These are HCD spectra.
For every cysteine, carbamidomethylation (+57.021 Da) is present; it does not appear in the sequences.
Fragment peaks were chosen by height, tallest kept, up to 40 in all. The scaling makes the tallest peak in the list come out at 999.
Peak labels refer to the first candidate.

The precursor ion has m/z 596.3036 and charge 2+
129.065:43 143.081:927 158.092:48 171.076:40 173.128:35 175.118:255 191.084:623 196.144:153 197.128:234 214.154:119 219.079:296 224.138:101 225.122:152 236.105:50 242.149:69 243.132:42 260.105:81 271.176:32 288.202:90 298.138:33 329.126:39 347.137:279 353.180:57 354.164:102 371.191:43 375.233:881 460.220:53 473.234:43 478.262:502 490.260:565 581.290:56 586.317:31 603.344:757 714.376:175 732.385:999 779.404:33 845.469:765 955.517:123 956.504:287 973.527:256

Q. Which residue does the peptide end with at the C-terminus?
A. Residue: arginine (R).

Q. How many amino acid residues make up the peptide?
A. A total of 10 residues.

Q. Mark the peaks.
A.
175.118 → y(1) +R
288.202 → y(2) +L
375.233 → y(3) +S
490.260 → y(4) +D
603.344 → y(5) +L
732.385 → y(6) +E
845.469 → y(7) +L
973.527 → y(8) +Q
219.079 → b(2) +SM
347.137 → b(3) +Q
460.220 → b(4) +L
158.092 → y(1)-NH3
271.176 → y(2)-NH3
473.234 → y(4)-NH3
586.317 → y(5)-NH3
714.376 → y(6)-H2O
955.517 → y(8)-H2O
956.504 → y(8)-NH3
478.262 → y(8)-H2O^2
329.126 → b(3)-H2O
191.084 → a(2)
214.154 → internal-QL-CO
225.122 → internal-LE-H2O
242.149 → internal-QL
243.132 → internal-LE
260.105 → internal-MQ
353.180 → internal-QLE-H2O
371.191 → internal-QLE

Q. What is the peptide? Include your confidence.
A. SMQLELDSLR
Conf.: secure